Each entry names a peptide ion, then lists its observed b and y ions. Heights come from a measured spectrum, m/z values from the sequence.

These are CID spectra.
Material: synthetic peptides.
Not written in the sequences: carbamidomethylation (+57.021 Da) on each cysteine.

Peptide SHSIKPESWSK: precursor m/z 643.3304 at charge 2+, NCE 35
225.098 619 b2
234.145 80 y2
277.158 20 b5++
312.130 200 b3
325.685 10 b6++
367.179 20 y6++
390.206 10 b7++
420.224 80 y3
425.214 160 b4
431.227 20 y7++
487.769 20 y8++
507.256 310 y4
526.762 50 b9++
531.285 190 y9++
553.309 210 b5
570.278 150 b10++
599.814 200 y10++
636.299 60 y5
733.352 929 y6
779.405 200 b7
861.446 400 y7
866.437 50 b8
974.531 480 y8
1052.516 150 b9
1061.563 999 y9
1139.548 150 b10

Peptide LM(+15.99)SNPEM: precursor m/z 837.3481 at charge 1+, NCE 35
261.127 130 b2
348.159 20 b3
376.154 719 y3
462.202 999 b4
490.197 110 y4
559.254 100 b5
577.229 270 y5
688.297 779 b6
724.264 40 y6

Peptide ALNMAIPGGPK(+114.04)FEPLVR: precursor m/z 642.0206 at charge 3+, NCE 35
185.128 10 b2
242.666 10 y4++
299.171 80 b3
380.721 30 y6++
387.271 10 y3
430.212 90 b4
484.324 130 y4
501.249 100 b5
501.790 40 y7++
550.317 80 y8++
578.827 30 y9++
582.813 50 b11++
607.338 50 y10++
613.367 60 y5
614.333 300 b6
655.864 999 y11++
656.348 769 b12++
711.386 40 b7
712.406 290 y12++
720.869 40 b13++
747.925 340 y13++
760.435 50 y6
813.445 230 y14++
825.429 20 b9
870.467 270 y15++
1310.722 20 y11
1311.688 10 b12

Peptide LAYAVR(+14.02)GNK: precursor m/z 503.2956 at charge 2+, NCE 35
185.128 80 b2
261.156 10 y2
318.177 50 y3
329.703 30 y6++
348.192 90 b3
411.235 999 y7++
419.229 50 b4
446.754 370 y8++
488.294 110 y4
518.297 10 b5
587.362 190 y5
658.399 320 y6
688.414 60 b6
745.436 20 b7
821.463 350 y7
859.478 100 b8
892.500 40 y8

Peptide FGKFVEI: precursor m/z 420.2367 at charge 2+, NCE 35
132.102 210 y1
205.097 30 b2
261.145 70 y2
333.192 50 b3
354.689 320 b6++
480.261 30 b4
507.281 20 y4
579.329 290 b5
635.376 70 y5
692.398 100 y6
708.372 999 b6

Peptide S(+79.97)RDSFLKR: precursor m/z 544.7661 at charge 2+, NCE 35
175.119 849 y1
303.214 90 y2
324.107 290 b2
325.703 30 y5++
383.216 50 y6++
416.298 120 y3
439.134 450 b3
457.710 130 b7++
461.267 749 y7++
526.166 879 b4
563.366 80 y4
650.398 999 y5
673.234 20 b5
765.425 400 y6
786.318 70 b6
914.413 579 b7